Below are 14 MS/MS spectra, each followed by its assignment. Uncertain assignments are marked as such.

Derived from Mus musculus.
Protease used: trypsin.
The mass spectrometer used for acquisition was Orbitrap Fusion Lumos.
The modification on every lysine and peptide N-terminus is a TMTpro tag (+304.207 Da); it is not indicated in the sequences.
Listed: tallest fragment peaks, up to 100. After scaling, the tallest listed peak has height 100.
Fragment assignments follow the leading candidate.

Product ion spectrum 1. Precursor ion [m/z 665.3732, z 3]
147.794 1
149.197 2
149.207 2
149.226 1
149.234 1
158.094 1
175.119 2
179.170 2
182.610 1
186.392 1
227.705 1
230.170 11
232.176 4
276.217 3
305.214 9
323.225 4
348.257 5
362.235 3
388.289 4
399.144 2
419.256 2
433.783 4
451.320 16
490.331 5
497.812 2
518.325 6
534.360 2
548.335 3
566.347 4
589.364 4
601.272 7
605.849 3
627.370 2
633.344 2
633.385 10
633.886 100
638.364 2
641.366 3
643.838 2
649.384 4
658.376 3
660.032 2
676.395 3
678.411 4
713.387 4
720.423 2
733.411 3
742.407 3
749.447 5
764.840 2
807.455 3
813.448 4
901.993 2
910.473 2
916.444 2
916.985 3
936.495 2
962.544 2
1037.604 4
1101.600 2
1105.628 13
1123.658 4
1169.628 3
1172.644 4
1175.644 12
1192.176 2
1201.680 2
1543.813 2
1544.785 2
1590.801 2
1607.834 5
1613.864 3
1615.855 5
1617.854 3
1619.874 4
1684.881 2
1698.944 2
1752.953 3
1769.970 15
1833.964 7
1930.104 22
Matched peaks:
451.32,y1
566.35,y2
713.39,y3
433.78,b2++
497.81,b3++
1123.66,b4
605.85,b5++
641.37,b6++
548.34,y2-H2O
649.38,y3-CH4SO
720.42,y4-CH4SO
807.46,y5-CH4SO
936.50,y6-CH4SO
305.21,cleaved tag
Assignment: KEQESAM(+15.99)DK
Reliability: 0.90
Theoretical neutral mass: 1993.0972 Da
Precursor mass error: +0.3 ppm
Bond coverage: 7 of 8
Organism: Mus musculus

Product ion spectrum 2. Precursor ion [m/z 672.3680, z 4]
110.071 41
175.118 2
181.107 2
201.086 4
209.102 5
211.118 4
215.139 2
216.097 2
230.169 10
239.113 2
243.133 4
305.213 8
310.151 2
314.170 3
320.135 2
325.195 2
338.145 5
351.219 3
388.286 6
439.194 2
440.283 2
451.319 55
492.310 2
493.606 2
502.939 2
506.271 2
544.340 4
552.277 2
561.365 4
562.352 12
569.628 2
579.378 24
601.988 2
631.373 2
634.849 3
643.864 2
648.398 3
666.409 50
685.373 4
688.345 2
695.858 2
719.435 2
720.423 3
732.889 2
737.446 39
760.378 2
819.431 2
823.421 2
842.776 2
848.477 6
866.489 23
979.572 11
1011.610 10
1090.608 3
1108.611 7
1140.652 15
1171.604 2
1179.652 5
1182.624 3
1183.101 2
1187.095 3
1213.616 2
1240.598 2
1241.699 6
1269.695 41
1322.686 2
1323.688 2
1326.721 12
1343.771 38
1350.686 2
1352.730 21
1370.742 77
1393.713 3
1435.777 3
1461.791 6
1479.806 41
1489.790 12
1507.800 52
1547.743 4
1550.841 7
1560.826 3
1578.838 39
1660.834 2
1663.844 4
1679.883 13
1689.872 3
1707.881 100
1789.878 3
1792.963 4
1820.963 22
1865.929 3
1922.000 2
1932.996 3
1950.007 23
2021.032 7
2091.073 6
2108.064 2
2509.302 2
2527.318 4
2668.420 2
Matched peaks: none
Assignment: not identified

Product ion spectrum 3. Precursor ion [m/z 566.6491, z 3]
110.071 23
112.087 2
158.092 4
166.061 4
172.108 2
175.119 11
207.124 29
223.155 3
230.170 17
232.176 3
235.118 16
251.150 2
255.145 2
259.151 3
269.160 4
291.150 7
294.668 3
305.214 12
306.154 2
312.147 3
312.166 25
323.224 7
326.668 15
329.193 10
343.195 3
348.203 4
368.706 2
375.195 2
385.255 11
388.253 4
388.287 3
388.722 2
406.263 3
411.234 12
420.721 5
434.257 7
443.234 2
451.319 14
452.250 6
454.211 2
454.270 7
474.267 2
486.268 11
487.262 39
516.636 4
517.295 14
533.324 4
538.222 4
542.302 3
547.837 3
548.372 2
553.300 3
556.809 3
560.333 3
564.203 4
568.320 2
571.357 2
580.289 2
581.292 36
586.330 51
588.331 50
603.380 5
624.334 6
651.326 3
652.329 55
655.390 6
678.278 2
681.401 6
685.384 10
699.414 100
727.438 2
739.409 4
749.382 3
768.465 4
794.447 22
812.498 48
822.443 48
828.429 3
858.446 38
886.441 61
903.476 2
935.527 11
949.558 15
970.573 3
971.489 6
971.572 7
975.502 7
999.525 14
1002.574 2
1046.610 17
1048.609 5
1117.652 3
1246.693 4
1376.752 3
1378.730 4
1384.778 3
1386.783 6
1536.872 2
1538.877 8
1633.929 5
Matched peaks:
451.32,y1
949.56,y5
1046.61,y6
1117.65,y7
434.26,b1
581.29,b2
652.33,b3
749.38,b4
517.30,b2-CH4SO
588.33,b3-CH4SO
685.38,b4-CH4SO
406.26,a1
553.30,a2
624.33,a3
305.21,cleaved tag
Assignment: EM(+15.99)APQEQLK
Reliability: 0.25
Other possibilities: anything else (0.75)

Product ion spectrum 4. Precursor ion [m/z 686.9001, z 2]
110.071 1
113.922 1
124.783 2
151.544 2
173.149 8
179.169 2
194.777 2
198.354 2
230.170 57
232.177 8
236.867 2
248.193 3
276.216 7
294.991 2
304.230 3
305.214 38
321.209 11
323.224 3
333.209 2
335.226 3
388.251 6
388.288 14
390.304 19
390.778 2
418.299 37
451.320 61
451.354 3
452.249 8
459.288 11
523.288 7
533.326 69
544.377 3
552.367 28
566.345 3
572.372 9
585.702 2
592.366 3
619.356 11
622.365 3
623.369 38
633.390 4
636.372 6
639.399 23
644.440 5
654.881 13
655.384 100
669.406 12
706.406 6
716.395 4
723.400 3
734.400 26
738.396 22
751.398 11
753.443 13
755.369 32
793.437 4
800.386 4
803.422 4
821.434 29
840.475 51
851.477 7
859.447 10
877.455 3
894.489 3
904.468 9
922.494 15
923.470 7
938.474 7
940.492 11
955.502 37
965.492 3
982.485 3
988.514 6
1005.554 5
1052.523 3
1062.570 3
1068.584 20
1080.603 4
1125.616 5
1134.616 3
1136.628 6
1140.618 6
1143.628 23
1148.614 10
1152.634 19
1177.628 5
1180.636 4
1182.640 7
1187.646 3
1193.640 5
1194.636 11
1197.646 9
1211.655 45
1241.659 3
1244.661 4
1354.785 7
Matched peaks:
451.32,y1
552.37,y2
639.40,y3
753.44,y4
840.48,y5
955.50,y6
418.30,b1
533.33,b2
734.40,b4
821.43,b5
938.47,y6-NH3
716.40,b4-H2O
803.42,b5-H2O
904.47,b6-H2O
390.30,a1
592.37,a3
706.41,a4
793.44,a5
305.21,cleaved tag
Assignment: LDSNSTK
Reliability: 0.95
Theoretical neutral mass: 1371.7855 Da
Precursor mass error: +0.1 ppm
Bond coverage: 6 of 6
Organism: Mus musculus

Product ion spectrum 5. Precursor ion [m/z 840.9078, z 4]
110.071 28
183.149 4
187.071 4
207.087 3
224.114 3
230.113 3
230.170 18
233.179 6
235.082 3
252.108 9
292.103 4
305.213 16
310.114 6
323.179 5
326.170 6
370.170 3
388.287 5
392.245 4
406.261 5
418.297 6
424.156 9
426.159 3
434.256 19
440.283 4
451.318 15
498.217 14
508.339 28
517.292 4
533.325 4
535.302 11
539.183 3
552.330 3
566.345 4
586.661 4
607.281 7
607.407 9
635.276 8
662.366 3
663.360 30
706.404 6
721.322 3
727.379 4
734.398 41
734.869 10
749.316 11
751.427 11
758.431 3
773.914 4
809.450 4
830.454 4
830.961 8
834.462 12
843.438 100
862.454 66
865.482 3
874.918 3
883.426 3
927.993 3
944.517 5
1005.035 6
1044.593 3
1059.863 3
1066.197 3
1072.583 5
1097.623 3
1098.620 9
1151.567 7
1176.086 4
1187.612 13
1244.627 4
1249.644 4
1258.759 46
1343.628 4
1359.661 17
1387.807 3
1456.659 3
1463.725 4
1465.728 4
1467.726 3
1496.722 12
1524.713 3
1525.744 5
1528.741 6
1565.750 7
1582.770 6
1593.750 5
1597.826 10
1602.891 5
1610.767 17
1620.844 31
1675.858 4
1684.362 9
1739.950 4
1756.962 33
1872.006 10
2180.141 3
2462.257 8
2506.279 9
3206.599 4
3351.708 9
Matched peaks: none
Assignment: no peptide assigned

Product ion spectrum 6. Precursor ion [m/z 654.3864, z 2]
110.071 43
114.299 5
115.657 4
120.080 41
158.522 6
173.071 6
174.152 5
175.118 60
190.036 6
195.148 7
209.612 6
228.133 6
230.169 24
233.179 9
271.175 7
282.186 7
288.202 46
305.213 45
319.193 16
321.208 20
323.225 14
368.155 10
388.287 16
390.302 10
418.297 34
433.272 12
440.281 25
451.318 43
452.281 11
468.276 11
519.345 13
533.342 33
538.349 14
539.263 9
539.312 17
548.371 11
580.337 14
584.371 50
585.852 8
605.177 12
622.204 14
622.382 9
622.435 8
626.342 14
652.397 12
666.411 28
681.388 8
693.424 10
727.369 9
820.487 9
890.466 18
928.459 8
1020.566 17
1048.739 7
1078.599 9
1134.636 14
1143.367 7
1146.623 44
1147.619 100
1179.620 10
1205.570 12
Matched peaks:
175.12,y1
288.20,y2
890.47,y8
418.30,b1
519.35,b2
666.41,b3
820.49,b5
1020.57,b7
271.18,y2-NH3
390.30,a1
120.08,immonium F
305.21,cleaved tag
Assignment: ITFPGAELR
Reliability: 0.80
Other possibilities: anything else (0.20)

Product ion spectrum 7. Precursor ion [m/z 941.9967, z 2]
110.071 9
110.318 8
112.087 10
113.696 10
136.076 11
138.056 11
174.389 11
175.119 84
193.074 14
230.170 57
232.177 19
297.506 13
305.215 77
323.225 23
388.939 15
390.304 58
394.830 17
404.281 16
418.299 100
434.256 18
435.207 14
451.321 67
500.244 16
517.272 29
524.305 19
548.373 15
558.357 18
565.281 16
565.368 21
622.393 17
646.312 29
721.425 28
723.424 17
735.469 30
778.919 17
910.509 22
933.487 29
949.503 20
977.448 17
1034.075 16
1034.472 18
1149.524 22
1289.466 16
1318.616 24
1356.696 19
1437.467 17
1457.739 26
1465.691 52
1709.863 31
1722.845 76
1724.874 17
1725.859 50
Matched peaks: none
Assignment: no confident match

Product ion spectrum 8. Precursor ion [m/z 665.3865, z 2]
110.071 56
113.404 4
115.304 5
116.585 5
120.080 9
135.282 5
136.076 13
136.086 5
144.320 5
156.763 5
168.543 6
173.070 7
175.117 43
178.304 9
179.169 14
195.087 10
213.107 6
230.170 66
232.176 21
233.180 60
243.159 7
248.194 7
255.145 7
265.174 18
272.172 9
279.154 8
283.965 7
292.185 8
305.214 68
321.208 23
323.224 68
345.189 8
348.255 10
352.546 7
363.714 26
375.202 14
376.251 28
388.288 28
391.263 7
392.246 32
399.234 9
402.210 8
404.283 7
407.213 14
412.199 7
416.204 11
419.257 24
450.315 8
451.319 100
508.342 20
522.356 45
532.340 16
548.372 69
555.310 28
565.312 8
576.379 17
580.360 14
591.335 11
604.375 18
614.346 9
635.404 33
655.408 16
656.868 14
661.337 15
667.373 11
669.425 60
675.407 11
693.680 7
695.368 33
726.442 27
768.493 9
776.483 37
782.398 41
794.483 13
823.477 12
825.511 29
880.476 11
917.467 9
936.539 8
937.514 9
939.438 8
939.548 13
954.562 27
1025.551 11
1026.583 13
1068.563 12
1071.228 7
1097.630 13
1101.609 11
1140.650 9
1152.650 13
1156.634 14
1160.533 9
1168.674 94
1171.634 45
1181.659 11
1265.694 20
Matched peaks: none
Assignment: not identified

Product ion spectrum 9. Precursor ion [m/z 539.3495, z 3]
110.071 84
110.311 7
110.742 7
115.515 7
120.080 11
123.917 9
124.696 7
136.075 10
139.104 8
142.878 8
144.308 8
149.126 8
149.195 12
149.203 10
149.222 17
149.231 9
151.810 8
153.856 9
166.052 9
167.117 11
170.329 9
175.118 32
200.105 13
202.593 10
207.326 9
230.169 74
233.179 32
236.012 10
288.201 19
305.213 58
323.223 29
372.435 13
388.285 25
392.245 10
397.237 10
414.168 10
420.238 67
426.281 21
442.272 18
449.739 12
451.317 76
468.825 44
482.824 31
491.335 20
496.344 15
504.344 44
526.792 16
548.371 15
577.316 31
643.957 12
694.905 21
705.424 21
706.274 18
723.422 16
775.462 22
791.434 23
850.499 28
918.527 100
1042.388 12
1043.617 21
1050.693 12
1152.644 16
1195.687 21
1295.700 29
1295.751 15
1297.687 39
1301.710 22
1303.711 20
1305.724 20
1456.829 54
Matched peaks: none
Assignment: unidentified

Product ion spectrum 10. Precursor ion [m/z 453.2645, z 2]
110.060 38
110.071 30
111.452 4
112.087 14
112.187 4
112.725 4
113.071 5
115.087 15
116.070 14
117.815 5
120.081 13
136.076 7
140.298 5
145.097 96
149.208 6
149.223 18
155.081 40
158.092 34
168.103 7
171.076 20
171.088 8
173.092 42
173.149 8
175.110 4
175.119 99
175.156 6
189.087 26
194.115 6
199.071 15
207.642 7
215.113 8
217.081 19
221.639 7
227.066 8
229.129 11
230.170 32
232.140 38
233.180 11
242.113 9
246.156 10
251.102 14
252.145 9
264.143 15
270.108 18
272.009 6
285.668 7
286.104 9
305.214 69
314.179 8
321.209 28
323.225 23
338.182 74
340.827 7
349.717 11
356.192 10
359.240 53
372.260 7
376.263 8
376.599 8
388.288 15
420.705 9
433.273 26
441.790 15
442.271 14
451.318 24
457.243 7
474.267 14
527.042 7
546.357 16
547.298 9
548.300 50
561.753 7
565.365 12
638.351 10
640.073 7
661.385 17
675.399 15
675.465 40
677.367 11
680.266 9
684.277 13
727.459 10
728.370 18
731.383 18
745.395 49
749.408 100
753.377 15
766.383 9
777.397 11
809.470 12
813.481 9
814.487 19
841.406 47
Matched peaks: none
Assignment: no reliable match

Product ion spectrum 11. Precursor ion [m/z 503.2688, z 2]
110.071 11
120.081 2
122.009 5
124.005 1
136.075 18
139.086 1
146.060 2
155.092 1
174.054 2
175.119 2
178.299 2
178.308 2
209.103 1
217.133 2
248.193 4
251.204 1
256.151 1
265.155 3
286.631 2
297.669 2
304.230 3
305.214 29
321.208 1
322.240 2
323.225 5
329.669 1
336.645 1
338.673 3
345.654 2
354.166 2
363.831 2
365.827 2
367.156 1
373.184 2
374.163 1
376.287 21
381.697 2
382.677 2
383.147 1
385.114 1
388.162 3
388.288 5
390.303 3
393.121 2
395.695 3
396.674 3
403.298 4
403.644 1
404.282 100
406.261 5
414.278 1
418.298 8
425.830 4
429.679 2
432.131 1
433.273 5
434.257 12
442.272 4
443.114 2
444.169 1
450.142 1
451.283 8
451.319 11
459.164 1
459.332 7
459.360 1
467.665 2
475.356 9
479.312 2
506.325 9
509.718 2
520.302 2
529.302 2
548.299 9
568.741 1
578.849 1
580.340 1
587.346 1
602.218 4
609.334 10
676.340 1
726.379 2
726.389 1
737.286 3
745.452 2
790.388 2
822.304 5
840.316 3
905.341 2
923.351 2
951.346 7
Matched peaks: none
Assignment: unassigned

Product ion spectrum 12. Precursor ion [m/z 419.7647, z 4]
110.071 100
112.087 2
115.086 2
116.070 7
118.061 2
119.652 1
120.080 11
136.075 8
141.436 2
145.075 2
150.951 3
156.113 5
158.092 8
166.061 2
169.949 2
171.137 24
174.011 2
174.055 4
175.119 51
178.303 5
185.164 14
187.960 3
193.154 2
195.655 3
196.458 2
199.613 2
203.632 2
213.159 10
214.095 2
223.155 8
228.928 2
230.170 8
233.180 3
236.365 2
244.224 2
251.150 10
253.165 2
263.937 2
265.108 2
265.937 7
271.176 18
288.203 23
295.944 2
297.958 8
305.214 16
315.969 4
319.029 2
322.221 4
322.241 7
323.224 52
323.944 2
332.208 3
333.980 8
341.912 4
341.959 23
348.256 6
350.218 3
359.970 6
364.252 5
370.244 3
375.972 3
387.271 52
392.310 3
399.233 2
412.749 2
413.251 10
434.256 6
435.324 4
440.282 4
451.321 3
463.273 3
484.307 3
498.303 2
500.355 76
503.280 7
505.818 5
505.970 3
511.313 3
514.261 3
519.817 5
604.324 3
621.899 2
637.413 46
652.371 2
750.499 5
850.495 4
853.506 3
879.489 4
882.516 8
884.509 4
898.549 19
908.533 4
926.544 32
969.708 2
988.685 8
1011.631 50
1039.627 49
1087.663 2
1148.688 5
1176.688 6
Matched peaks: none
Assignment: unknown

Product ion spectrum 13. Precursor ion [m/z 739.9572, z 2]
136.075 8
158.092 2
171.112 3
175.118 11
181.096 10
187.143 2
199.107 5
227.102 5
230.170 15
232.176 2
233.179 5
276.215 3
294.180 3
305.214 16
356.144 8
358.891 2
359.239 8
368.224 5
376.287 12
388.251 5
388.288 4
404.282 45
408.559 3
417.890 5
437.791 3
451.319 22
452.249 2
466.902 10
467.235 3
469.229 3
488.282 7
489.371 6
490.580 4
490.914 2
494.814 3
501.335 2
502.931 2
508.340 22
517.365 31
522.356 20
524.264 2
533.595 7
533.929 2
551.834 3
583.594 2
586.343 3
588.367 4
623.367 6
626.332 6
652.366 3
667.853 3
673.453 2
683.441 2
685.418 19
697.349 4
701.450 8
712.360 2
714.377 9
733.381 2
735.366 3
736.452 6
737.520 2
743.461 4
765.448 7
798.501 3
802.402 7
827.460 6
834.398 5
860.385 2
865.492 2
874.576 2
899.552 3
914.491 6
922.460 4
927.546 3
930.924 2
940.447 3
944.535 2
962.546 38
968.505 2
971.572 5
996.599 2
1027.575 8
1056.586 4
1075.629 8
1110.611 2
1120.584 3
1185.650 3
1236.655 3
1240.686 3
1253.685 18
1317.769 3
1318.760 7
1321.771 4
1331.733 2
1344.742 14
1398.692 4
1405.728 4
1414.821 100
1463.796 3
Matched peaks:
451.32,y1
865.49,y5
962.55,y6
1075.63,y7
404.28,b1
517.37,b2
798.50,b5
899.55,b6
944.54,y6-H2O
376.29,a1
489.37,a2
305.21,cleaved tag
Assignment: VLPPSTEK
Reliability: 0.80
Other possibilities: anything else (0.20)

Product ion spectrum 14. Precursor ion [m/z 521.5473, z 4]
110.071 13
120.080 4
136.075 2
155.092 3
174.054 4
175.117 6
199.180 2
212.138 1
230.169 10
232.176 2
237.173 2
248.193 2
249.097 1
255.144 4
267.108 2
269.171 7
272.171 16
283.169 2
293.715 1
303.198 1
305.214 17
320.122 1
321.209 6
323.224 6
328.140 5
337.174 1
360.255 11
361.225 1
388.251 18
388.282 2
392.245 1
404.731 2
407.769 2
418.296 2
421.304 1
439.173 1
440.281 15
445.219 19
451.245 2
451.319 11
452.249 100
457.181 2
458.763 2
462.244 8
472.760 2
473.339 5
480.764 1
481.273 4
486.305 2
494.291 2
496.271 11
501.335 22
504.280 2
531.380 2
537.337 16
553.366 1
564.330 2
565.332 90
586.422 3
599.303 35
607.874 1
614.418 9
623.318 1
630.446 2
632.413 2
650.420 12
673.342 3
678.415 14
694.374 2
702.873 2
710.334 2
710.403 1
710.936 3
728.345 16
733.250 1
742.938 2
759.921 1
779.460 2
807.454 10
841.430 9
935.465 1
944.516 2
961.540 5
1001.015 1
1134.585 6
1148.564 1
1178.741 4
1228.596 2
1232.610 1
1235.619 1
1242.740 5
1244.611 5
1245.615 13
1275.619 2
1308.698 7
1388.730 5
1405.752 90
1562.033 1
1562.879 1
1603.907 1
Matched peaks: none
Assignment: unassigned